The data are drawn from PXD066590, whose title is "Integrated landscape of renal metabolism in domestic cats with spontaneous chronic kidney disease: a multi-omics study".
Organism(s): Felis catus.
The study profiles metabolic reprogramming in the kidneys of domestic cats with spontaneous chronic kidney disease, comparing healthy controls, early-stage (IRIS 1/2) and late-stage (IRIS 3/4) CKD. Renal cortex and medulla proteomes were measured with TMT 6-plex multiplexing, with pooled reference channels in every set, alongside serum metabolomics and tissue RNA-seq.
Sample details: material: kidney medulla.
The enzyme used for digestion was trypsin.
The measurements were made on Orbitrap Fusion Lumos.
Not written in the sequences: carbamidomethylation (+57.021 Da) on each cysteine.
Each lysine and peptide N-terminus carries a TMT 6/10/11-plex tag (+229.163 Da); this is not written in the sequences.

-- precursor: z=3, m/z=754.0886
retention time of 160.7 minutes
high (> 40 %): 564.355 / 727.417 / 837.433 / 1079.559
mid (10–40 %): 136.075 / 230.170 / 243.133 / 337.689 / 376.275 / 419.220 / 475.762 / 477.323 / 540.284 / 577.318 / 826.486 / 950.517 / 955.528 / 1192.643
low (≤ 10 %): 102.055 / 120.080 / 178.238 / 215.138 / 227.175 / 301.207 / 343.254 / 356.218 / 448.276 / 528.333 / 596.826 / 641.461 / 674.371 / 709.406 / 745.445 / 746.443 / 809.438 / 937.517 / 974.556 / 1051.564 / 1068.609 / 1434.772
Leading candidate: AFEPYLEILEVYSTK
Probability: 99%
Elemental formula: C102[13C]8H168N18[15N]2O30; Mass error: -0.2 ppm; Intensity explained: 82%; Bonds covered: 14 of 14; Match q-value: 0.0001; Protein match: sphinganine-1-phosphate aldolase (SGPL1, A0ABI7XME8); Protein's organism: Felis catus; Observed mass: 2259.244 Da; Order taken from the database: none
Assigned peaks:
imm E: 102.06
imm F: 120.08
imm Y: 136.08
int(LE-CO): 215.14
int(IL): 227.18
intact tag: 230.17
int(LE): 243.13
b1: 301.21
int(LEI): 356.22
y1: 376.28
b2: 448.28
y2: 477.32
y3: 564.36
b3: 577.32
b4: 674.37
y4-H2O: 709.41
y4: 727.42
a5: 809.44
y5: 826.49
b5: 837.43
y6-H2O: 937.52
b6: 950.52
y6: 955.53
a7: 1051.56
y7: 1068.61
b7: 1079.56
b8: 1192.64
b10: 1434.77